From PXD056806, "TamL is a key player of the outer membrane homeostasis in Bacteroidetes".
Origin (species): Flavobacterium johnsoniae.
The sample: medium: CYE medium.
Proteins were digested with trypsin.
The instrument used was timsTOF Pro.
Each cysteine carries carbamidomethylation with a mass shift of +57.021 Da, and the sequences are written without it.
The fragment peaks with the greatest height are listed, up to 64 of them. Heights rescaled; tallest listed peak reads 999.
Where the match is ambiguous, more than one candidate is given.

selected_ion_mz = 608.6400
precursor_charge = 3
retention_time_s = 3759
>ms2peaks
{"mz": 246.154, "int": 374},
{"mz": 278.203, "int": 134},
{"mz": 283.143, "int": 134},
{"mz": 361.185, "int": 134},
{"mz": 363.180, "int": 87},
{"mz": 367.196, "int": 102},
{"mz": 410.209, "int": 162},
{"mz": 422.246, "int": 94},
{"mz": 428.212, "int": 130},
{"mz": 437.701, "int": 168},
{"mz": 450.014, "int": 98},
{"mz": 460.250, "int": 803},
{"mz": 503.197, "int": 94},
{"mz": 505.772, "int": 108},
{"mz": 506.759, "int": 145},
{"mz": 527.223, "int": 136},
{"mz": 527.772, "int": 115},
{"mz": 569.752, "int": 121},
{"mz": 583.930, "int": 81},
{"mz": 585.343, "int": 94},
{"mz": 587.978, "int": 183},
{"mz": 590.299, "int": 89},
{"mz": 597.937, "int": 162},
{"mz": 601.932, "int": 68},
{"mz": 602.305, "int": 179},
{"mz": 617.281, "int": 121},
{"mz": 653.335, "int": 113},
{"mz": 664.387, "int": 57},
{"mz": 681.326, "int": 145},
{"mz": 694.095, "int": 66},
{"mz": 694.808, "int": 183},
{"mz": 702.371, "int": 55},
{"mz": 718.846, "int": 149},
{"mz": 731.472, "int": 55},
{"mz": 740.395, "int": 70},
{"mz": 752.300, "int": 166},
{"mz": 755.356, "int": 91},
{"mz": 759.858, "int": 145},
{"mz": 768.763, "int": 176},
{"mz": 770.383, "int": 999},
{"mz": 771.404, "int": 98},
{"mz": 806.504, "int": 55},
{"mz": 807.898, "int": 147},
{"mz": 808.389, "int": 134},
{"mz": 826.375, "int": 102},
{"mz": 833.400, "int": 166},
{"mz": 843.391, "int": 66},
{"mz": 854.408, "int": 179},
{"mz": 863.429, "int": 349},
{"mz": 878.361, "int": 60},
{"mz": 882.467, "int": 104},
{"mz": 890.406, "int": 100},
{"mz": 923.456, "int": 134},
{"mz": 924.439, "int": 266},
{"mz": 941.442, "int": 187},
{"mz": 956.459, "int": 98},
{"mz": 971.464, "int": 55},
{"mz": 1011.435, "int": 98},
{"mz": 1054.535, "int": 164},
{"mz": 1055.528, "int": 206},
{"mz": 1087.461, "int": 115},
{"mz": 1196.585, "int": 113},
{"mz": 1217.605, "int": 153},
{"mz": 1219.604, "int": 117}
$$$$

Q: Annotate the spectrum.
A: y2 at 246.154, y3 at 361.185, y4 at 460.250, y6 at 770.383, b7 at 854.408, b8 at 941.442, b9 at 1054.535, b9++ at 527.772, b10 at 1217.605, y5-NH3 at 590.299, b8-NH3 at 924.439, internal-YFV at 410.209

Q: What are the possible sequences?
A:
1. VIFNHQDSIYFVDAR, probability 0.99